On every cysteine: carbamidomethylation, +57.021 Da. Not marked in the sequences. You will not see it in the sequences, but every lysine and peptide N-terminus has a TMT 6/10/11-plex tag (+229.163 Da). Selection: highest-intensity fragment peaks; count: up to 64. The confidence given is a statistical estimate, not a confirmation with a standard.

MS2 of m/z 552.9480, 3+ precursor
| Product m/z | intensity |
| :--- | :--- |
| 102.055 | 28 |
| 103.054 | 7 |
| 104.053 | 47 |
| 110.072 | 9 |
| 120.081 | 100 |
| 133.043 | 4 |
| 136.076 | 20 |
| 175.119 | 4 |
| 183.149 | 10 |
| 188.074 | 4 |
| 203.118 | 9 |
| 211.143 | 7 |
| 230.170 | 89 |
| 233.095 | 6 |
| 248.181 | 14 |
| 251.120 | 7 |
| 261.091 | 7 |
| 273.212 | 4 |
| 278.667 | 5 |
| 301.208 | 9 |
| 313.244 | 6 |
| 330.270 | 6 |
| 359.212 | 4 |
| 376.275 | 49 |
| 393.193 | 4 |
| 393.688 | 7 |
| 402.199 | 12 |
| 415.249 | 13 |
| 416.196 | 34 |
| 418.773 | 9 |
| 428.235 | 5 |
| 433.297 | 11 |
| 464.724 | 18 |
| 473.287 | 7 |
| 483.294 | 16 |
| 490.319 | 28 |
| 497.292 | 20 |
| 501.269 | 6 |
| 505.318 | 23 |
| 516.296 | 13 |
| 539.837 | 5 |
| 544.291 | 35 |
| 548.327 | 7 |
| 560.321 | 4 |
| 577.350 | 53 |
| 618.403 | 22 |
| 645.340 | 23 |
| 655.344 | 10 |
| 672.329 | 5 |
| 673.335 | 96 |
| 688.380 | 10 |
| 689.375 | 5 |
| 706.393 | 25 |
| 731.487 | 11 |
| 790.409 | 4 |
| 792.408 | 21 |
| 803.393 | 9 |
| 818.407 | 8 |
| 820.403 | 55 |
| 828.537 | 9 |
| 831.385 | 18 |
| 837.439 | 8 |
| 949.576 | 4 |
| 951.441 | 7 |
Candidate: ANEEFMESNK
Estimated probability: 99%
Mods: only the fixed ones | Monoisotopic mass: 1655.8231 Da | Backbone bonds with an ion: 9 of 9 | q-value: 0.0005 | Organism: Bos taurus
Fragment assignments: y1 376.275; y2 490.319; y3 577.350; y4 706.393; y5 837.439; b1 301.208; b2 415.249; b3 544.291; b4 673.335; b5 820.403; b6 951.441; y2-NH3 473.287; y3-NH3 560.321; y4-H2O 688.380; a1 273.212; a3 516.296; a4 645.340; a5 792.408; internal ME-CO 233.095; internal ME 261.091; E immonium 102.055; M immonium 104.053; F immonium 120.081; intact tag 230.170

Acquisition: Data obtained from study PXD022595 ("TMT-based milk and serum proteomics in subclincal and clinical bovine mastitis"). The sample originates from Bos taurus. BCA protein assay; 35 µg protein reduced (DTT), alkylated (IAA), acetone-precipitated, trypsin-digested; TMT sixplex labelling with pooled internal standard; DDA LC-MS/MS on Q Exactive. Conditions of this sample: material: serum. Proteins were proteolysed with trypsin. Spectra were acquired on Q Exactive.